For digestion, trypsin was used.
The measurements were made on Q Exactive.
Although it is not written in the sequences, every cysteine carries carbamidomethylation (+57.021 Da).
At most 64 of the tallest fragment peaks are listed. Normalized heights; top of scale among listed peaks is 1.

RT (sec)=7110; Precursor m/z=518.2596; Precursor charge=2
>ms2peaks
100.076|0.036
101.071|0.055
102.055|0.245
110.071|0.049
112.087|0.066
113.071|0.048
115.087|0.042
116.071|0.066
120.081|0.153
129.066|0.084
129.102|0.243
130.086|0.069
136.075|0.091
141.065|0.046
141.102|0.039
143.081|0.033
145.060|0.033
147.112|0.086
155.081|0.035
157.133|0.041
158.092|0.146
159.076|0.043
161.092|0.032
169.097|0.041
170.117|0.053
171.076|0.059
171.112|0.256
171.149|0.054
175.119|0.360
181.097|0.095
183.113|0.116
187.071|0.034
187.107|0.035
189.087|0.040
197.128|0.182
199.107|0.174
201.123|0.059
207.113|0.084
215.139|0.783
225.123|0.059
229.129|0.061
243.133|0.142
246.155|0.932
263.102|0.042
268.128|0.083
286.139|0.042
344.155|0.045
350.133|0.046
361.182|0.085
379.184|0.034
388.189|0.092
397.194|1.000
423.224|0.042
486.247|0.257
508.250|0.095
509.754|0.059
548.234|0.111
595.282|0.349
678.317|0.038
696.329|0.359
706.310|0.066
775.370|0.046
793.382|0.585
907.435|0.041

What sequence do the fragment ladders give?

For precursor m/z 518.2596 and charge 2+: neutral mass 1034.505 Da.

The y ladder begins at 19.018 (water plus a proton) and is read from the C-terminus:
y1 175.119: +156.101 = R
y2 246.155: +71.036 = A
y3 361.182: +115.027 = D
y4 508.250: +147.068 = F
y5 595.282: +87.032 = S
y6 696.329: +101.047 = T
y7 793.382: +97.053 = P
From the last y ion up to MH+: 242.13 = maybe E + L/I, or K + N; order not shown

These steps get as far as {242.13}PTSFDAR, leaving the gaps open.

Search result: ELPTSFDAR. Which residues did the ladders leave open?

242.13: EL, 242.127 by calculation
Whole peptide: calculated 1034.503 Da, measured 1034.505.

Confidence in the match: 0.99
Matched peaks: 102.06 a1 | 112.09 imm. R-NH3 | 120.08 imm. F | 158.09 y1-NH3 | 159.08 int(DA-CO) | 161.09 int(TS-CO) | 171.08 int(TS-H2O) | 171.11 int(PT-CO) | 175.12 y1 | 181.10 int(PT-H2O) | 187.07 int(DA) | 189.09 int(TS) | 199.11 int(PT) | 215.14 a2 | 225.12 b2-H2O | 229.13 y2-NH3 | 243.13 b2 | 246.16 y2 | 263.10 int(FD) | 268.13 int(PTS-H2O) | 286.14 int(PTS) | 344.16 y3-NH3 | 350.13 int(SFD) | 361.18 y3 | 388.19 y7-H2O++ | 397.19 y7++ | 423.22 b4-H2O | 508.25 y4 | 548.23 int(PTSFD) | 595.28 y5 | 678.32 y6-H2O | 696.33 y6 | 775.37 y7-H2O | 793.38 y7